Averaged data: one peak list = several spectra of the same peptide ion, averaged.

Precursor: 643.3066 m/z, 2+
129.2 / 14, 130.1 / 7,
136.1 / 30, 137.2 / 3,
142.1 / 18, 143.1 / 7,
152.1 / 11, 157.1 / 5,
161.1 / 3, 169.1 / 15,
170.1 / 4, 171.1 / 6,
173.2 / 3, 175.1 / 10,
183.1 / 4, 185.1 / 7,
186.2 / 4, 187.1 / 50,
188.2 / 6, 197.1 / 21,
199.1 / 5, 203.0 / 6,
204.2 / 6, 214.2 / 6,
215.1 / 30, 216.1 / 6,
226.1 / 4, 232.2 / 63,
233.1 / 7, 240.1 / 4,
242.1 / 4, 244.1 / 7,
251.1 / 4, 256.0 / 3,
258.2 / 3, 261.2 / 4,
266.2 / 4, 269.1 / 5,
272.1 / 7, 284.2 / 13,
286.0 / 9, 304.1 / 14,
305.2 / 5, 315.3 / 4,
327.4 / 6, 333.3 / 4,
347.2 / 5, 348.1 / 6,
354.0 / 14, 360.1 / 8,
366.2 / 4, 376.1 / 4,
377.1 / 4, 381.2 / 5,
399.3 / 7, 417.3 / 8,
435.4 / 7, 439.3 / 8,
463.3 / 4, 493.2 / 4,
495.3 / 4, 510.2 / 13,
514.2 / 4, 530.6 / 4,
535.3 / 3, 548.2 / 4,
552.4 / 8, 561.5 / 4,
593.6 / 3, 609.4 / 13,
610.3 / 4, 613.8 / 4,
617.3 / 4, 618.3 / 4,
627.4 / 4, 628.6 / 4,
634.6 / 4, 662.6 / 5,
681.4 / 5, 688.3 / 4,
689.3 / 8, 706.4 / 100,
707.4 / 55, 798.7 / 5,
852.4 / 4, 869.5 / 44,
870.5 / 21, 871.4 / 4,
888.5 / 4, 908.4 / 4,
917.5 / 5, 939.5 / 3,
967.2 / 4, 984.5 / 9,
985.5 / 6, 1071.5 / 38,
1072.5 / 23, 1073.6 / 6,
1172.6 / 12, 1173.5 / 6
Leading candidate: LTSDYPVYDGR 0.99
Modified residues: none; Molecular formula: C57H84N14O20; Share of listed intensity explained: 61%; Order taken from the database: none
Matched peaks:
y1: 175.1
y2: 232.2
y3: 347.2
y4: 510.2
y5: 609.4
y6: 706.4
y6 2+: 354.0
y7: 869.5
y8: 984.5
y9: 1071.5
y10: 1172.6
b2: 215.1
b4: 417.3
b8: 939.5
y1-H2O: 157.1
y2-H2O: 214.2
y6-H2O: 688.3
y6-NH3: 689.3
y7-NH3: 852.4
b2-H2O: 197.1
b3-H2O: 284.2
a2: 187.1
immonium Y: 136.1
y5 isotope: 610.3
y6 isotope: 707.4
y7 isotope: 870.5
y8 isotope: 985.5
y9 isotope: 1072.5
y10 isotope: 1173.5

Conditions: Source organism: Zea mays. Ions fragmented via HCD. Expect fragment mass errors of up to 0.5 m/z.